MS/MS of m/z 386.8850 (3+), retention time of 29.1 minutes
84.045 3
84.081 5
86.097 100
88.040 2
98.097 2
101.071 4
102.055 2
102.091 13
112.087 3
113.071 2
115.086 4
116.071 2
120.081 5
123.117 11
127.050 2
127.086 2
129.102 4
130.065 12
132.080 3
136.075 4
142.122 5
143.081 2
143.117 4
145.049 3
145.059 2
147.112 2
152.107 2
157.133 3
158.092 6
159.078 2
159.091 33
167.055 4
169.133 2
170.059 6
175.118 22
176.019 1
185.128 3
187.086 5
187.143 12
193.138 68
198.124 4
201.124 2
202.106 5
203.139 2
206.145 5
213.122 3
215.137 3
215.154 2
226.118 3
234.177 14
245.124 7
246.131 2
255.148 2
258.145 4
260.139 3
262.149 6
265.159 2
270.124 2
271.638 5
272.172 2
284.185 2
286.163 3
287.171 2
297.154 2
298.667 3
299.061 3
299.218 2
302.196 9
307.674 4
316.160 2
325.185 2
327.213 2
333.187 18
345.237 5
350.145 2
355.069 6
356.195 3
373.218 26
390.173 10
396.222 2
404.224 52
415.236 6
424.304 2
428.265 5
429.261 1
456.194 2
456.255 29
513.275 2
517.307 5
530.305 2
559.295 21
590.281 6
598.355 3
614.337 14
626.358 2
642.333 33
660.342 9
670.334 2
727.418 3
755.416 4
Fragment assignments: 84.05 (imm(E-H2O)); 86.10 (imm(L/I)); 102.06 (imm(E)); 112.09 (imm(R-NH3)); 115.09 (internal AA-CO); 143.08 (internal AA); 157.13 (internal IA-CO); 158.09 (y1-NH3); 159.08 (internal AS); 159.09 (imm(W)); 175.12 (y1); 185.13 (internal IA); 245.12 (y2-NH3); 262.15 (y2); 299.22 (a2); 316.16 (y3-NH3); 327.21 (b2); 333.19 (y3); 404.22 (y4); 456.26 (b3); 517.31 (y5); 614.34 (a4); 642.33 (b4); 727.42 (a5); 755.42 (b5)
Best candidate: [Carbamidomethyl]-RLEWIAASR
Est. probability: 55%
Close rivals: n/a
Precursor neutral mass: 1157.633 Da

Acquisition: The protease here was trypsin. Run on Q Exactive, fragmented with HCD.